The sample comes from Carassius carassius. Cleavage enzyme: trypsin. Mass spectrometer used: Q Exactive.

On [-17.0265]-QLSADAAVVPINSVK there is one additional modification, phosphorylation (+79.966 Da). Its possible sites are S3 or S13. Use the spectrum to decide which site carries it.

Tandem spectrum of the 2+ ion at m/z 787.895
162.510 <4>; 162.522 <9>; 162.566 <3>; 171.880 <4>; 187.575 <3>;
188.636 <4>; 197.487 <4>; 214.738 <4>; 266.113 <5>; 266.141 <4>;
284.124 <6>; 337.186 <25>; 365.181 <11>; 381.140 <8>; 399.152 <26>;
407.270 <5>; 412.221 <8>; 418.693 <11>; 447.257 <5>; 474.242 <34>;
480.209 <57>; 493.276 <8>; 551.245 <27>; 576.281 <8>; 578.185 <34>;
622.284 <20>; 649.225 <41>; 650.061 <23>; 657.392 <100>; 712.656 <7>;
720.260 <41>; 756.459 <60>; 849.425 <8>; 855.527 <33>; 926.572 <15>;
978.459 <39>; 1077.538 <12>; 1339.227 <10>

S3 is the site: [-17.0265]-QLS[+79.9663]ADAAVVPINSVK. The site that agrees with y6 at 657.392, b7 at 720.260 and y7 at 756.459 is S3 and not S13.

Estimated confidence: 99%
Annotated peaks:
mz,ion
447.257,y4
657.392,y6
756.459,y7
855.527,y8
926.572,y9
578.185,b5
649.225,b6
720.260,b7
365.181,b4-H3PO4
480.209,b5-H3PO4
551.245,b6-H3PO4
622.284,b7-H3PO4
412.221,int(PINS)